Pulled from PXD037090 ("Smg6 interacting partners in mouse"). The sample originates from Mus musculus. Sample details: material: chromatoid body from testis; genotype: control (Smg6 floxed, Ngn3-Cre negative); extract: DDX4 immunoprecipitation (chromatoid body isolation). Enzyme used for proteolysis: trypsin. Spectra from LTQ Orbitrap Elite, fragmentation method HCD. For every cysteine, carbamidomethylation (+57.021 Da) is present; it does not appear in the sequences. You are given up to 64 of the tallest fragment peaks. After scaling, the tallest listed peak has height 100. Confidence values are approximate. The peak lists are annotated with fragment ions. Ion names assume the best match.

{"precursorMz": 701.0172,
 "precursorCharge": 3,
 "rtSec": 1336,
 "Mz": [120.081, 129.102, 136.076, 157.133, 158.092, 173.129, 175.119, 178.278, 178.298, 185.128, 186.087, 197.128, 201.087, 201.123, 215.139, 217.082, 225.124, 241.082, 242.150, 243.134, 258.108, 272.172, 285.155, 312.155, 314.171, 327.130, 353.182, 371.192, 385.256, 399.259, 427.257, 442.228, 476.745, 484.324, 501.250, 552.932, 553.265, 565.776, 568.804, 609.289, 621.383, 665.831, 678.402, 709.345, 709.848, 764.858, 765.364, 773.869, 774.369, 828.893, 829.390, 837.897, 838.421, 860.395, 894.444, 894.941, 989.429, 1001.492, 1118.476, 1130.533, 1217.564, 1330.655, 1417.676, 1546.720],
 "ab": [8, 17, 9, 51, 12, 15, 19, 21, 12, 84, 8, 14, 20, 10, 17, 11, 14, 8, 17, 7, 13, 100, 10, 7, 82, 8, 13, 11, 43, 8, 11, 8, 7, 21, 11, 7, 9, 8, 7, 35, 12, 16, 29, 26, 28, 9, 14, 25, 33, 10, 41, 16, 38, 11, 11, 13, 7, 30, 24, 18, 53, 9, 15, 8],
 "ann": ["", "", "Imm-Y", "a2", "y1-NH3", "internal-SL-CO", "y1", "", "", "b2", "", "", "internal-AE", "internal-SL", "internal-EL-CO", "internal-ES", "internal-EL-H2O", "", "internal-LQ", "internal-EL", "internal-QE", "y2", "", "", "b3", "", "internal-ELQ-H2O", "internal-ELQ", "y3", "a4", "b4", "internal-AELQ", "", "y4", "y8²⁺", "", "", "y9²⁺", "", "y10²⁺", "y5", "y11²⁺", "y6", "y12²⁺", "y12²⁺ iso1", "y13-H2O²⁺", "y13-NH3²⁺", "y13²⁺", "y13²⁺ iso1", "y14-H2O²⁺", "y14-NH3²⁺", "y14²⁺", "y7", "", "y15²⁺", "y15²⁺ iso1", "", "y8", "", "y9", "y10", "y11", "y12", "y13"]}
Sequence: LAELQESLSEYCGHVIPR [very high]
Modified residues: only the fixed ones
Calculated mass: 2100.0310 Da
Precursor error: -0.6 ppm
Taxon: Mus musculus
Neutral mass: 2100.030 Da
Residues whose order the peaks leave open: L1-A2